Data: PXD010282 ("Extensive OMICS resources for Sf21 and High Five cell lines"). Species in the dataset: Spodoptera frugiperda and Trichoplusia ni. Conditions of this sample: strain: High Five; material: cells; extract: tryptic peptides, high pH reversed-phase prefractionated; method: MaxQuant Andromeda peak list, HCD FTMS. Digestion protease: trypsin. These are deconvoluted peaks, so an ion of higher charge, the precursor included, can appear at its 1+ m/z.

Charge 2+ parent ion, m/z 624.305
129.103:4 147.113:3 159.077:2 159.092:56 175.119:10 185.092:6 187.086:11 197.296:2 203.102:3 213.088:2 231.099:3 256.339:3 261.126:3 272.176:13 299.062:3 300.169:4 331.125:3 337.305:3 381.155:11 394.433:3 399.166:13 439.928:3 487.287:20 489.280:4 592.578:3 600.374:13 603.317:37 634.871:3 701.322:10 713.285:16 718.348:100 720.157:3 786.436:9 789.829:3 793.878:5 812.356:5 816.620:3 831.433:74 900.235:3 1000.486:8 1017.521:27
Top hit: ETWLDNSNIR - 99%
Mods: none
Formula: C53H82N16O19
Calculated monoisotopic mass: 1246.5942 Da
Precursor neutral mass: 1246.595 Da
Fragment assignments:
129.103 4 ?
147.113 3 ?
159.077 2 ?
159.092 56 imm(W)
175.119 10 y1
185.092 6 ?
187.086 11 ?
197.296 2 ?
203.102 3 a2
213.088 2 b2-H2O
231.099 3 b2
256.339 3 ?
261.126 3 ?
272.176 13 int. WL-CO
299.062 3 ?
300.169 4 int. WL
331.125 3 ?
337.305 3 ?
381.155 11 ?
394.433 3 ?
399.166 13 b3-H2O
439.928 3 ?
487.287 20 ?
489.280 4 y4
592.578 3 ?
600.374 13 ?
603.317 37 y5
634.871 3 ?
701.322 10 y6-NH3
713.285 16 ?
718.348 100 y6
720.157 3 ?
786.436 9 ?
789.829 3 ?
793.878 5 ?
812.356 5 ?
816.620 3 ?
831.433 74 y7
900.235 3 ?
1000.486 8 y8-NH3
1017.521 27 y8